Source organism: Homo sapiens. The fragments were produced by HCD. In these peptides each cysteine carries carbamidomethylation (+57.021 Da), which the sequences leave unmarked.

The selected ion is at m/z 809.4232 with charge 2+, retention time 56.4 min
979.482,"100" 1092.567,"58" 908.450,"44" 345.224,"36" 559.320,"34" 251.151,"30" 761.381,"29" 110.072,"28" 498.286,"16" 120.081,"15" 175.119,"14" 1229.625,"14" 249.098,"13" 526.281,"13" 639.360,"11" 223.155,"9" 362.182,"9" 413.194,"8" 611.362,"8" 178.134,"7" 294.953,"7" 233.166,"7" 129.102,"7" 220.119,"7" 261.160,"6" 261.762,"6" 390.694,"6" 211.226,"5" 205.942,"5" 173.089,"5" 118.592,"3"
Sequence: IFQHLAFSDVDVAR (firm)
Chemical formula: C74H112N20O21 | Calculated mass: 1616.8311 Da | Explained intensity: 86% | Source protein: Plasma kallikrein (KLKB1, P03952) | Residues: 205-218 | Organism: Homo sapiens | Observed mass: 1616.832 Da | Order not shown by the fragments: I1-F2, S8-D9, V10-D11, V12-A13
Fragment annotation: 175.119 y1, 345.224 y3, 559.320 y5, 761.381 y7, 908.450 y8, 979.482 y9, 1092.567 y10, 1229.625 y11, 261.160 b2, 526.281 b4, 639.360 b5, 233.166 a2, 498.286 a4, 611.362 a5, 223.155 HL-CO internal, 251.151 HL internal, 413.194 FQH internal, 110.072 imm(H), 120.081 imm(F)